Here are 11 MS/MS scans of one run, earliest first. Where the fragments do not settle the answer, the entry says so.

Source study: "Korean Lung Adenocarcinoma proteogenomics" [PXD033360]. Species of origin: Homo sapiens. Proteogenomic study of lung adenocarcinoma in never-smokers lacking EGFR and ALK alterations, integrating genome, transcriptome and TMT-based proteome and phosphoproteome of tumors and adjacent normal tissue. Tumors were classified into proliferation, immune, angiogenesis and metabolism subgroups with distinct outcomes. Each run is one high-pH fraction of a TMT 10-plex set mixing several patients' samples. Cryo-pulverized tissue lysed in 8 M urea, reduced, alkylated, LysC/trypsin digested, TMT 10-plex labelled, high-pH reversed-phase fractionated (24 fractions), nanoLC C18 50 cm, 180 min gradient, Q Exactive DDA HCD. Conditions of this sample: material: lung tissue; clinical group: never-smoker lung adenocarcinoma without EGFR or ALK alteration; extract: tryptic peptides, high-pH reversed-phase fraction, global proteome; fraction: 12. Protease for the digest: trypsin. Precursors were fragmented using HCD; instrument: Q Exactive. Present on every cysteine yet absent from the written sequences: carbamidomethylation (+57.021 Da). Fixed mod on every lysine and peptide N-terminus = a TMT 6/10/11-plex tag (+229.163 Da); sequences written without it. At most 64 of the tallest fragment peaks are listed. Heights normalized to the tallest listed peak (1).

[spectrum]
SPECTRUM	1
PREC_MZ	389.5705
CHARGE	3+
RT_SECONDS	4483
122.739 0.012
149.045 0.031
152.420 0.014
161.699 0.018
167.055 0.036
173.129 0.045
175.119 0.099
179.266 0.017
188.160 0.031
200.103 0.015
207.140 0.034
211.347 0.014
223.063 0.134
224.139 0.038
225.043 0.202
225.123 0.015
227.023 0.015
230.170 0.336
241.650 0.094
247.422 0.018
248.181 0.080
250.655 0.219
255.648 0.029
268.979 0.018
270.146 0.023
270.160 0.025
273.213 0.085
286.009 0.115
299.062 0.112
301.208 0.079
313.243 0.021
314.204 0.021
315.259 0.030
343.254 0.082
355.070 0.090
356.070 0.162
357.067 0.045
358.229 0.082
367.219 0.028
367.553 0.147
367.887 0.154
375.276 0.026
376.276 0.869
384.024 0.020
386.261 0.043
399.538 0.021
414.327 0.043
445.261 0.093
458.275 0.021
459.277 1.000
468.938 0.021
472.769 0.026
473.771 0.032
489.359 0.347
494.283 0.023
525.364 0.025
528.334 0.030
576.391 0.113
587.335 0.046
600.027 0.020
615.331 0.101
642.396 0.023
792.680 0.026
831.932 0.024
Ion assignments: none
Best match: not identified
Neutral mass: 1165.690 Da

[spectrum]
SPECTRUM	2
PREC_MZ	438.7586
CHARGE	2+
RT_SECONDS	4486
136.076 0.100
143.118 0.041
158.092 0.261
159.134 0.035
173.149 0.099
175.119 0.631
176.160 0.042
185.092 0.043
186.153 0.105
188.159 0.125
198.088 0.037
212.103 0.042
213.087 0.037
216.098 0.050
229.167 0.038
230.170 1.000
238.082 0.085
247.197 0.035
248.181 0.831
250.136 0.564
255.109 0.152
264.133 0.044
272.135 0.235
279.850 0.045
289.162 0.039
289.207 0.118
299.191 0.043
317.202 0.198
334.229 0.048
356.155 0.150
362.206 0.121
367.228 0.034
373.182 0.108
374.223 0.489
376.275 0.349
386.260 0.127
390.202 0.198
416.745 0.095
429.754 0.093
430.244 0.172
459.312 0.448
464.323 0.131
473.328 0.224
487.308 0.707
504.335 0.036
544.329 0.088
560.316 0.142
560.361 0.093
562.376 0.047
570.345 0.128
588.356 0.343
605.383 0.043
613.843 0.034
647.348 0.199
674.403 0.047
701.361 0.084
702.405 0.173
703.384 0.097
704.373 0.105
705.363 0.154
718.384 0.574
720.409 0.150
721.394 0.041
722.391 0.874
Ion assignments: none
Best match: unknown
Neutral mass: 875.503 Da

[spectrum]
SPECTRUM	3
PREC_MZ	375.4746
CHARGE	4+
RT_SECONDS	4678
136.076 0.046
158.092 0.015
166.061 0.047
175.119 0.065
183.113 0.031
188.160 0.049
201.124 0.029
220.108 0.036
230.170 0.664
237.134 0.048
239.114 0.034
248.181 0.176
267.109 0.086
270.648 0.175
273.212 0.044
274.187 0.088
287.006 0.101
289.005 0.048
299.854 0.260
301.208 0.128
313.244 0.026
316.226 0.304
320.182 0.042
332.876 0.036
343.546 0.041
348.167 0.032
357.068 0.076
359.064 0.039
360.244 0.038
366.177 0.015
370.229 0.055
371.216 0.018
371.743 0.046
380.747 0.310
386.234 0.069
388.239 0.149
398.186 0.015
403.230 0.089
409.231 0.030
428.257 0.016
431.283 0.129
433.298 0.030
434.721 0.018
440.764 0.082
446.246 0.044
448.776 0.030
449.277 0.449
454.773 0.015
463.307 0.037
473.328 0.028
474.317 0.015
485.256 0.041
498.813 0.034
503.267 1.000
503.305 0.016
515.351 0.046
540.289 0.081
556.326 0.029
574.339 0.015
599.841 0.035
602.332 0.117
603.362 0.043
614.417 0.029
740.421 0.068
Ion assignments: intact tag 230.170, VH internal 237.134, HE-CO internal 239.114, HE internal 267.109, a1 273.212, y5 3+ 299.854, b1 301.208, y3 2+ 316.226, y6 3+ 332.876, VHE-H2O internal 348.167, a2 360.244, VHE internal 366.177, b2-H2O 370.229, y7 3+ 371.216, y4-H2O 2+ 371.743, y4 2+ 380.747, b2 388.239, b6 2+ 434.721, y5-NH3 2+ 440.764, y5 2+ 449.277, b3-H2O 485.256, y6 2+ 498.813, b3 503.267, y2-NH3 515.351, y7 2+ 556.326, a4 574.339, y8 2+ 599.841, b4 602.332, y3-NH3 614.417
Best match: ASDVHEVRK (very high, 99%)
Modifications: only the fixed ones
Chemical formula: C59[13C]8H113N17[15N]2O19
Monoisotopic mass: 1497.8669 Da
Mass error: +1.6 ppm
Neutral mass: 1497.869 Da

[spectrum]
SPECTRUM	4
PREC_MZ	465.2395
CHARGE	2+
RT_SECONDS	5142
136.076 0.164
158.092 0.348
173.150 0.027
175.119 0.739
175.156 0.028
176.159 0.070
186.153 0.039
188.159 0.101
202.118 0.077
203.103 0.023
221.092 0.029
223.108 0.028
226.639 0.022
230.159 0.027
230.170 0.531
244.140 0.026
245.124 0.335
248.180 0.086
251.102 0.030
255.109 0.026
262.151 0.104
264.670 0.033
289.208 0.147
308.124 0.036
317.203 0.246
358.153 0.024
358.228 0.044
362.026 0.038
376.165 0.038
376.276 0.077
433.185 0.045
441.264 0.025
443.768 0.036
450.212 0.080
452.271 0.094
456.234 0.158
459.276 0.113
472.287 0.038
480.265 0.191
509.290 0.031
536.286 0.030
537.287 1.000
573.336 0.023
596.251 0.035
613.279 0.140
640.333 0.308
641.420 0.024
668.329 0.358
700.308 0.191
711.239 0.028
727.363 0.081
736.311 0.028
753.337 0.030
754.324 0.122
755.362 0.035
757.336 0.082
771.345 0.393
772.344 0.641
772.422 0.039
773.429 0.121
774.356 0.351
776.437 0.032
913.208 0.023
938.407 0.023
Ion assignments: none
Best match: unknown
Neutral mass: 928.464 Da

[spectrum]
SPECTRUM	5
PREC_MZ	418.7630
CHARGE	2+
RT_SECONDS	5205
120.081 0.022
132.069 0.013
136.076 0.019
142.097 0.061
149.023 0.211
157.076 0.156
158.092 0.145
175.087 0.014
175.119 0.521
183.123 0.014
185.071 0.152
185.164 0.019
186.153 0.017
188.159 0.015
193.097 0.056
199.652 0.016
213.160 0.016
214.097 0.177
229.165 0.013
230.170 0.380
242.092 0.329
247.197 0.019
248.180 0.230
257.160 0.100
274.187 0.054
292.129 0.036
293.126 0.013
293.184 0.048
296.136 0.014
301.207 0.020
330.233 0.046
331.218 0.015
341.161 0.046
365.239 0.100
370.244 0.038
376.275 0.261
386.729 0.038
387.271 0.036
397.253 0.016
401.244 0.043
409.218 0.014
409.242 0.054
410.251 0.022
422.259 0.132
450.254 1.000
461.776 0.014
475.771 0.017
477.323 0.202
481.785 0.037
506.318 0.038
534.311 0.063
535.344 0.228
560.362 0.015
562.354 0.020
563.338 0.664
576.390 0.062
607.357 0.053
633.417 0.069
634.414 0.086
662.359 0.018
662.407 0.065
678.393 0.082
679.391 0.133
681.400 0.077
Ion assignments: none
Best match: not identified
Neutral mass: 835.511 Da

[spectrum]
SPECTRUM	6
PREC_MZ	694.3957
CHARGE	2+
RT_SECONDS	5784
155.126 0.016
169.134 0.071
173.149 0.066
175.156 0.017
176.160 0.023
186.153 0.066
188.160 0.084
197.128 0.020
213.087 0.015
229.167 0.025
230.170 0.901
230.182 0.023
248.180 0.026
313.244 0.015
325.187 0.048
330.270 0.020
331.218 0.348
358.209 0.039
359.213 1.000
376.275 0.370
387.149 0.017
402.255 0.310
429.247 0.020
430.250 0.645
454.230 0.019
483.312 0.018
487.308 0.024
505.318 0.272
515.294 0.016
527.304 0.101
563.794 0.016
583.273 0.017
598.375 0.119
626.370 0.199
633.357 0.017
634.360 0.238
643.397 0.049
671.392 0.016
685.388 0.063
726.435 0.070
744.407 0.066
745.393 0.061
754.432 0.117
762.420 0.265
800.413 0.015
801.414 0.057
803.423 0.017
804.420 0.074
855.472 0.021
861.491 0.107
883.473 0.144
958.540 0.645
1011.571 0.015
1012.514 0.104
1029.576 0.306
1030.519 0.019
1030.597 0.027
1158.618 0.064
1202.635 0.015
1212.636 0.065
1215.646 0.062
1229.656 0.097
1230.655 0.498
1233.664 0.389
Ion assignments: none
Best match: no confident match
Neutral mass: 1386.777 Da

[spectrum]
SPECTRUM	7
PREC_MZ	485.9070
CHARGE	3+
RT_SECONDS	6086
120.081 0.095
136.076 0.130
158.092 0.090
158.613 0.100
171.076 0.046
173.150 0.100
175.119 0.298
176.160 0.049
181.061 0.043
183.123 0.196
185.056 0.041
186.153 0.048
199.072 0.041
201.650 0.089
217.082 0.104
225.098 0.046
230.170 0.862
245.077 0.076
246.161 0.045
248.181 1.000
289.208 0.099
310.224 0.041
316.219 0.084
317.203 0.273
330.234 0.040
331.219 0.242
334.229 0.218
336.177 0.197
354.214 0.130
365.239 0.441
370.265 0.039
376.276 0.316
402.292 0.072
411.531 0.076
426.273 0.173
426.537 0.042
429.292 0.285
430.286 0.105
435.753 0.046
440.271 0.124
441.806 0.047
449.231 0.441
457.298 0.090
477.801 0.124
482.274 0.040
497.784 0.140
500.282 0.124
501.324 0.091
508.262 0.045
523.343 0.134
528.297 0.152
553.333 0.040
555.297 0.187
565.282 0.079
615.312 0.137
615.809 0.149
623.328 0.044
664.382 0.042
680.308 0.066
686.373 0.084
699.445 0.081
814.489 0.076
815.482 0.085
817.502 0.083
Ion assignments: none
Best match: unknown
Neutral mass: 1454.699 Da

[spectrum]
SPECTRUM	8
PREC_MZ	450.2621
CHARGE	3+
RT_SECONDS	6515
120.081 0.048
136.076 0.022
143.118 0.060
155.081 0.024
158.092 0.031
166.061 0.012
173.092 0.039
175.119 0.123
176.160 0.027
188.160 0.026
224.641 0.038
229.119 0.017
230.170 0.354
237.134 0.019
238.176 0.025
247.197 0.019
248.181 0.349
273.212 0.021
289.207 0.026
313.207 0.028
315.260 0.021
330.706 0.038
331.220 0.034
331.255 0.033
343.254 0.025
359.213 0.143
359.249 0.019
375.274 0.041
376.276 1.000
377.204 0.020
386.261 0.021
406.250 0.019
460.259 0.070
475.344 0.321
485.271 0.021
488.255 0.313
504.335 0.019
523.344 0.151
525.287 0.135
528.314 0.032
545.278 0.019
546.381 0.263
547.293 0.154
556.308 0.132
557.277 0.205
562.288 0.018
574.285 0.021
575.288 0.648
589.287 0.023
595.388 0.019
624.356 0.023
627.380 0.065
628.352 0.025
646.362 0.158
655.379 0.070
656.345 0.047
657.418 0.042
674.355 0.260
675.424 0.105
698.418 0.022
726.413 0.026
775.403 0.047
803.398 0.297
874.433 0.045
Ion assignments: VE internal 229.119, intact tag 230.170, y2 2+ 238.176, a1 331.220, b1 359.213, y1-NH3 359.249, y1 376.276, a2 460.259, y2 475.344, b2 488.255, y3 546.381, a3 547.293, b3-H2O 557.277, b3 575.288, a4 646.362, b4-H2O 656.345, y4-H2O 657.418, b4 674.355, y4 675.424, a5 775.403, b5 803.398, b6 874.433
Best match: EESVEAVK (very high, 99%)
Modifications: only the fixed ones
Chemical formula: C53[13C]8H103N11[15N]2O20
Monoisotopic mass: 1347.7651 Da
Mass error: -0.5 ppm
Neutral mass: 1347.764 Da

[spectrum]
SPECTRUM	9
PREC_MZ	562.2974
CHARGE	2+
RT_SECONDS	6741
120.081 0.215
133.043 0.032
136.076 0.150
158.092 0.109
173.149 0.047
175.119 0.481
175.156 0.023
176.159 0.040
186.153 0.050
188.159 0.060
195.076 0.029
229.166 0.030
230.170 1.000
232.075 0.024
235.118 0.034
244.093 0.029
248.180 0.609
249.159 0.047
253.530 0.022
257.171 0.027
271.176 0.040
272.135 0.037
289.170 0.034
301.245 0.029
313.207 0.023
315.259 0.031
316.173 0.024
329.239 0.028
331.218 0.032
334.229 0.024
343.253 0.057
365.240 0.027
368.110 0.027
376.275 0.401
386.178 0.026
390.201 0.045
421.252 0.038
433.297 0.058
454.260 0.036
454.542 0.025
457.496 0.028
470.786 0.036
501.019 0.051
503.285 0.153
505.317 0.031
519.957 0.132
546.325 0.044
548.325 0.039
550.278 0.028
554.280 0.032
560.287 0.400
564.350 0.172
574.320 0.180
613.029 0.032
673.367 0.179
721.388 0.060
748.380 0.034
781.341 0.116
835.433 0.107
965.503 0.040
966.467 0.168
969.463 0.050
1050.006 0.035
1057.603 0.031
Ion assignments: F immonium 120.081, C(cam) immonium 133.043, y1-NH3 158.092, y1 175.119, intact tag 230.170, y2-NH3 272.135, a1 315.259, b1 343.253, y3-NH3 386.178, b2 503.285, a3 546.325, y4 550.278, b3 574.320, b4 721.388, y6 781.341, b5 835.433
Best match: ICAFNNR (moderate, 75%)
Neutral mass: 1122.580 Da

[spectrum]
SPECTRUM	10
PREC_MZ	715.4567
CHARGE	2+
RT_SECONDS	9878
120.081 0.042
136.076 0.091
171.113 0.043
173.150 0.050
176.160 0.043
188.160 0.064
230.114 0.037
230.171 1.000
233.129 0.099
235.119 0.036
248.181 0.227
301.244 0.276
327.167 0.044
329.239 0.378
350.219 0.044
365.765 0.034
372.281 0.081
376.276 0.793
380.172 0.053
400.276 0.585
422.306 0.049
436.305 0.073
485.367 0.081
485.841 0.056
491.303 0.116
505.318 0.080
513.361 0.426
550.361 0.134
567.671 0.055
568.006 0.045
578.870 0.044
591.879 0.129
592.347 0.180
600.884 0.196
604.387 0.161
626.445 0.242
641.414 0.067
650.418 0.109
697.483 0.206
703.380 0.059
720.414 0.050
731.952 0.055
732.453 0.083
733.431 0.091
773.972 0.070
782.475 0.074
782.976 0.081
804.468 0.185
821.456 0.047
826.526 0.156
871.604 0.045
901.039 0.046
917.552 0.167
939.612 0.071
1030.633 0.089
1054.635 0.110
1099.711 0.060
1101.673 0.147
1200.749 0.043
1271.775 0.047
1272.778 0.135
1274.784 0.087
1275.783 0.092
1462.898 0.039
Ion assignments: intact tag 230.171, a1 301.244, b1 329.239, a2 372.281, y1 376.276, b2 400.276, a3 485.367, y2 491.303, b3 513.361, y3 604.387, b4 626.445, b5 697.483, y4 733.431, y5 804.468, b6 826.526, y6 917.552, b7 939.612, y7 1030.633, b8 1054.635, y8 1101.673
Best match: VAILAELDK (very high, 99%)
Modifications: only the fixed ones
Chemical formula: C60[13C]8H118N12[15N]2O18
Monoisotopic mass: 1428.8958 Da
Mass error: +2.2 ppm
Neutral mass: 1428.899 Da

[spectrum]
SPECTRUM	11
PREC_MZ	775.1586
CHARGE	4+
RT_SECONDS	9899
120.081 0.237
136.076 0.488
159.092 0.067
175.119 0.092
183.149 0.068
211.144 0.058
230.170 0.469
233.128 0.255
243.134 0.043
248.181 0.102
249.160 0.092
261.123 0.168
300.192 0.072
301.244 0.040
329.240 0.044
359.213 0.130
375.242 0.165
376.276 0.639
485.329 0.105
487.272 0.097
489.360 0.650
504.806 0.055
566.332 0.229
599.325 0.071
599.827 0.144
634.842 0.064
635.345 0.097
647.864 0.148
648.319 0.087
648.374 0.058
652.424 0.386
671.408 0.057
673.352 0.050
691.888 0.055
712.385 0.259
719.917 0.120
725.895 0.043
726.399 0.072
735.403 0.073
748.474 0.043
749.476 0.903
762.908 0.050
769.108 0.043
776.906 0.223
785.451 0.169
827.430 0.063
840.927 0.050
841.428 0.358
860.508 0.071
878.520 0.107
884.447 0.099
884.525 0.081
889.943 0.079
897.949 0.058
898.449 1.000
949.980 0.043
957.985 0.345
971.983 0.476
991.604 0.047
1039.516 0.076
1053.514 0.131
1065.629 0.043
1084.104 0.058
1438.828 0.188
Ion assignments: none
Best match: unknown
Neutral mass: 3096.605 Da